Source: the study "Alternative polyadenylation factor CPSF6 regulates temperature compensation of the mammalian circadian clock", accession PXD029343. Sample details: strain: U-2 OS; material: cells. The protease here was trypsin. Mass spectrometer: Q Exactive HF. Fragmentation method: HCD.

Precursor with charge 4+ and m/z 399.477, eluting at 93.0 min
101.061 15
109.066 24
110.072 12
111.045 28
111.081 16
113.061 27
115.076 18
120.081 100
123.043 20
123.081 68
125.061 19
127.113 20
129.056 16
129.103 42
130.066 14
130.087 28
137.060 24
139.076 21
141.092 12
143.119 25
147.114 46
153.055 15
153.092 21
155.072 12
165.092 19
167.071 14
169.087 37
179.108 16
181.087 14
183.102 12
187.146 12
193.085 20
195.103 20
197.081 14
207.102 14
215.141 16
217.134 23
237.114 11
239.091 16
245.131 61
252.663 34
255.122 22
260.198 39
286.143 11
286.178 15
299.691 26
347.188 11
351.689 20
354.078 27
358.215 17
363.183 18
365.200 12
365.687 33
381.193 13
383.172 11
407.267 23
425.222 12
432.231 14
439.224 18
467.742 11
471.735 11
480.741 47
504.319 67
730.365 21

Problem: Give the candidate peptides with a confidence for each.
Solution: N(deam)GLLHGHFTLPFLK, probability 0.98

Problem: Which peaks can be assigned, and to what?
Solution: 110.072 is imm(H); 120.081 is imm(F); 129.103 is y1-H2O+; 130.087 is y1-NH3+; 147.114 is y1+; 252.663 is y4++; 260.198 is y2+; 286.143 is b3+; 358.215 is internal LPF; 365.687 is b7++; 407.267 is y3+; 439.224 is b8++; 480.741 is b9-H2O++; 504.319 is y4+; 730.365 is b7+

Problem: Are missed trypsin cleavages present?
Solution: None present.

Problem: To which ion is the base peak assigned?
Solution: m/z 120.081 represents imm(F), namely the immonium ion of phenylalanine.

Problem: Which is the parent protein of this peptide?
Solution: Elongator complex protein 1 (ELP1, O95163), residues 271 to 284.